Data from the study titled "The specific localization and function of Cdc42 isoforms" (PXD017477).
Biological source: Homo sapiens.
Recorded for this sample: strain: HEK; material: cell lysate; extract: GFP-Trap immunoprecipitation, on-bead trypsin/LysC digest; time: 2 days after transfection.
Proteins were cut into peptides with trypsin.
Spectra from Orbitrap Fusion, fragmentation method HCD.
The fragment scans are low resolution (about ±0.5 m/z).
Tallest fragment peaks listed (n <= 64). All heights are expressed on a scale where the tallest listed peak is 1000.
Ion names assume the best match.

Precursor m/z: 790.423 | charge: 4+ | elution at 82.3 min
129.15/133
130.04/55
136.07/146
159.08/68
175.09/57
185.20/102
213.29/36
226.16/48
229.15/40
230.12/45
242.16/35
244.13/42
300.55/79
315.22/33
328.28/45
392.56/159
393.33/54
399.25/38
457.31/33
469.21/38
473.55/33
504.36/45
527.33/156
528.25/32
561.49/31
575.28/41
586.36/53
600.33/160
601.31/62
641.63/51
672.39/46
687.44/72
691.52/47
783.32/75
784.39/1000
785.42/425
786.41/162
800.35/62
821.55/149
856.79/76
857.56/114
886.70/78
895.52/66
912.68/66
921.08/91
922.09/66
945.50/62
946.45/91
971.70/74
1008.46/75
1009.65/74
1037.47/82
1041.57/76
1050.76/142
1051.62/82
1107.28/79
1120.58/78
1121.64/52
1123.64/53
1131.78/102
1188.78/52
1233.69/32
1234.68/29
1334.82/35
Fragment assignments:
175.09 → y1
392.56 → y7²⁺
399.25 → y3-NH3
575.28 → b5
600.33 → y5
601.31 → y5 iso1
687.44 → y6
784.39 → y7
785.42 → y7 iso1
800.35 → y15²⁺
1120.58 → b10
1121.64 → b10 iso1
1131.78 → b21²⁺
1233.69 → b11
1234.68 → b11 iso1
1334.82 → b12
First choice: AFKEVFGDLLLTKPTEASADQLPSPSQLR (probable, 90%)
Theoretical neutral mass: 3157.6659 Da
Protein: 1-phosphatidylinositol 4,5-bisphosphate phosphodiesterase gamma-2 (PLCG2, P16885)
Protein's organism: Homo sapiens
Order not shown by the fragments: A1-V5, F6-L10, K13-P14, T15-Q21, P25-L28